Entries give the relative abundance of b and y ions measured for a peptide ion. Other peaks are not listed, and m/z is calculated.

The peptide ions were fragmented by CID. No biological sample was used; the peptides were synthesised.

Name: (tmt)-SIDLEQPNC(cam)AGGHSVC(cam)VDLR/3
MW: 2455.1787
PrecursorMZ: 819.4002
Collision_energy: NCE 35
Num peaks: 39
288.203 28 y2
317.202 2 b1
403.230 2 y3
430.286 2 b2
493.248 2 y8++
502.298 1 y4
521.759 1 y9++
545.313 14 b3
550.269 2 y10++
585.788 3 y11++
658.397 6 b4
662.329 8 y5
665.803 5 y12++
761.397 6 y6
771.351 25 y14++
787.440 26 b5
804.885 13 b13++
848.429 16 y7
897.936 4 b15++
899.902 1 y16++
915.498 36 b6
956.444 9 y17++
977.951 3 b16++
985.488 4 y8
1013.957 2 y18++
1027.485 5 b17++
1042.510 3 y9
1084.999 100 b18++
1099.531 11 y10
1126.594 5 b8
1141.541 5 b19++
1170.568 5 y11
1286.625 1 b9
1330.599 1 y12
1357.662 2 b10
1414.683 1 b11
1444.642 1 y13
1471.705 3 b12
1541.695 3 y14

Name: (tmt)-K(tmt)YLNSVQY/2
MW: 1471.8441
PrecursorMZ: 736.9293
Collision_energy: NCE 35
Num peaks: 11
310.140 2 y2
489.313 9 b4++
532.829 24 b5++
582.363 32 b6++
587.428 5 b1
646.392 100 b7++
750.491 2 b2
863.576 4 b3
977.618 4 b4
1064.651 5 b5
1163.719 15 b6

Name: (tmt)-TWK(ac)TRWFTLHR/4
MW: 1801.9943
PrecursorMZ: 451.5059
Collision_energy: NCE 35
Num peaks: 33
156.593 9 y2++
175.119 17 y1
176.108 2 y4+++
213.135 10 y3++
263.658 8 y4++
287.157 1 y6+++
312.178 83 y2
315.522 1 b5+++
331.218 5 b1
337.193 1 y5++
339.191 2 y7+++
344.205 10 b3++
372.874 3 y8+++
377.548 2 b6+++
394.729 5 b4++
425.262 63 y3
426.571 19 b7+++
430.232 10 y6++
460.254 11 b8+++
472.779 11 b5++
491.602 3 y10+++
508.283 9 y7++
517.297 7 b2
526.310 27 y4
543.635 13 b10+++
558.807 92 y8++
565.819 30 b6++
639.353 100 b7++
643.859 10 y9++
673.378 3 y5
687.403 5 b3
689.877 100 b8++
746.419 21 b9++

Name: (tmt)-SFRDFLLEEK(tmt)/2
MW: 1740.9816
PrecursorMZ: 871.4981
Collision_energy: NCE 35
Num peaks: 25
317.202 2 b1
376.276 65 y1
441.737 1 b5++
464.271 4 b2
498.279 2 b6++
504.302 4 y6++
505.318 48 y2
554.821 2 b7++
619.343 12 b8++
620.372 24 b3
634.361 15 y3
639.866 4 y8++
683.864 10 b9++
713.401 14 y9++
735.399 88 b4
747.445 20 y4
860.529 9 y5
882.467 2 b5
995.551 11 b6
1007.597 100 y6
1108.635 23 b7
1122.624 41 y7
1237.678 48 b8
1366.720 49 b9
1425.794 5 y9

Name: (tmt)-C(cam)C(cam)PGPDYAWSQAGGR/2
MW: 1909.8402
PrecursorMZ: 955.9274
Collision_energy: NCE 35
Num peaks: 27
360.199 2 y4
390.201 19 b1
488.258 3 y5
550.232 31 b2
575.290 10 y6
604.278 2 y11++
647.284 2 b3
681.315 2 y13++
704.306 13 b4
761.369 14 y7
801.359 1 b5
832.406 13 y8
916.385 100 b6
995.469 100 y9
1079.449 9 b7
1110.496 3 y10
1150.486 18 b8
1207.549 11 y11
1264.571 10 y12
1336.565 13 b9
1361.623 70 y13
1423.597 5 b10
1521.654 16 y14
1551.656 7 b11
1622.693 4 b12
1679.714 2 b13
1736.736 6 b14

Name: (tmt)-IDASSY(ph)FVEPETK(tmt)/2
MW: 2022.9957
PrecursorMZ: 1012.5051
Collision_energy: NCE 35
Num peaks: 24
343.254 5 b1
376.276 30 y1
458.281 33 b2
477.323 15 y2
529.318 10 b3
606.366 1 y3
616.350 7 b4
703.382 100 b5
704.834 21 y9++
748.350 1 y10++
783.868 5 y11++
832.461 18 y5
931.530 17 y6
946.412 8 b6
1078.598 8 y7
1093.480 9 b7
1192.549 17 b8
1321.628 61 y8
1408.660 5 y9
1495.692 8 y10
1547.687 4 b11
1566.729 14 y11
1648.734 3 b12
1681.756 6 y12